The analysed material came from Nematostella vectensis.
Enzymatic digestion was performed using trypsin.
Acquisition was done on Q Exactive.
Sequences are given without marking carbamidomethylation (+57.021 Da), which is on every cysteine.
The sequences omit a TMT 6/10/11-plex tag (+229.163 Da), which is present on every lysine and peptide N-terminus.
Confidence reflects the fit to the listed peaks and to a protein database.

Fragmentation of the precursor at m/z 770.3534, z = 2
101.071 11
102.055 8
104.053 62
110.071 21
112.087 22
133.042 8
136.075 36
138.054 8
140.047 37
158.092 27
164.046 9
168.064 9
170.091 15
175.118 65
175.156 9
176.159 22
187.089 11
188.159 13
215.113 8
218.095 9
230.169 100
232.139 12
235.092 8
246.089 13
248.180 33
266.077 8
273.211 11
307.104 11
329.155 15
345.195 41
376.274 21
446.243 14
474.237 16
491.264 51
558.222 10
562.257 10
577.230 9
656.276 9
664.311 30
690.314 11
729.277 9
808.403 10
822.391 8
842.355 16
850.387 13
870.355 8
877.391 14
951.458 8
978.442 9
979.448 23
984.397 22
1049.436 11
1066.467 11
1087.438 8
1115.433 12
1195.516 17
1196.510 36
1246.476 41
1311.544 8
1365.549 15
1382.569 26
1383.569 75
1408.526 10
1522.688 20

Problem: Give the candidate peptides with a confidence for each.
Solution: DEW(kyn)WQSENGR (fairly confident, 90%)

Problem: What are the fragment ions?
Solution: 101.071 -> immonium Q, 102.055 -> immonium E, 112.087 -> immonium R-NH3, 158.092 -> y1-NH3, 175.118 -> y1, 215.113 -> y2-NH3, 230.169 -> cleaved tag, 232.139 -> y2, 329.155 -> y3-NH3, 345.195 -> b1, 446.243 -> a2, 474.237 -> b2, 562.257 -> y5, 664.311 -> b3, 690.314 -> y6, 822.391 -> a4, 850.387 -> b4, 978.442 -> b5, 1049.436 -> y8-NH3, 1066.467 -> y8, 1195.516 -> y9

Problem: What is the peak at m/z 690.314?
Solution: m/z 690.314, ion y6, the last 6 residues (QSENGR), charge 1+.